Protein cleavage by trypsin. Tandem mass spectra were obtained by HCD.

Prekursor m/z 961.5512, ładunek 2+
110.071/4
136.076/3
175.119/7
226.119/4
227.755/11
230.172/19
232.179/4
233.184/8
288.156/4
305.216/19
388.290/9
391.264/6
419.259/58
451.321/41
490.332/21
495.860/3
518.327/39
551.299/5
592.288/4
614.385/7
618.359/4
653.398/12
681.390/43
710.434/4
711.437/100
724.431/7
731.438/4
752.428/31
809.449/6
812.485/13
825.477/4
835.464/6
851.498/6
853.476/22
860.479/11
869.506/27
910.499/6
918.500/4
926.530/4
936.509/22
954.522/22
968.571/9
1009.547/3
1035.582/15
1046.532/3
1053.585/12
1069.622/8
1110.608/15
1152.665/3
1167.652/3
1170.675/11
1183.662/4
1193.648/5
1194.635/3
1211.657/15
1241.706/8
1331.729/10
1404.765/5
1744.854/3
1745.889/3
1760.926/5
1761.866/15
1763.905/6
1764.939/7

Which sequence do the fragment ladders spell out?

Precursor m/z 961.5512 at 2+ works out to 1921.088 Da neutral mass.

y series read C-terminus first; origin at water plus a proton (19.018):
y1 451.321: +432.303 = K(+304.21)
y2 614.385: +163.064 = Y
y3 711.437: +97.052 = P
y4 812.485: +101.048 = T
y5 869.506: +57.021 = G
y6 968.571: +99.065 = V
y7 1069.622: +101.051 = T
y8 1170.675: +101.053 = T
y9 1241.706: +71.031 = A
y10 1404.765: +163.059 = Y
Subtract the last y ion from the whole peptide (MH+): 517.33 = tentatively G + R, or N + V, after taking off the terminal +304.21, order unknown

b-ion series, N-terminus onward, starting at 1.007 (a proton):
b1 419.259: +418.252 = N with the terminal +304.21
b2 518.327: +99.068 = V
b3 681.390: +163.063 = Y
b4 752.428: +71.038 = A
b5 853.476: +101.048 = T
b6 954.522: +101.046 = T
b7 1053.585: +99.063 = V
b8 1110.608: +57.023 = G
b9 1211.657: +101.049 = T
Last b ion to whole peptide (MH+, less water): 692.43 = a gap of unknown composition

The match is the peptide [+304.2071]-NVYATTVGTPYK[+304.2071]. Its calculated mass is 1921.081 Da.

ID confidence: confident, 99%
Assigned peaks: 136.076 imm. Y, 305.216 intact tag, 391.264 a1, 419.259 b1, 451.321 y1, 490.332 a2, 518.327 b2, 614.385 y2, 653.398 a3, 681.390 b3, 711.437 y3, 724.431 a4, 752.428 b4, 812.485 y4, 825.477 a5, 835.464 b5-H2O, 851.498 y5-H2O, 853.476 b5, 869.506 y5, 926.530 a6, 936.509 b6-H2O, 954.522 b6, 968.571 y6, 1035.582 b7-H2O, 1053.585 b7, 1069.622 y7, 1110.608 b8, 1152.665 y8-H2O, 1170.675 y8, 1183.662 a9, 1193.648 b9-H2O, 1194.635 b9-NH3, 1211.657 b9, 1241.706 y9, 1404.765 y10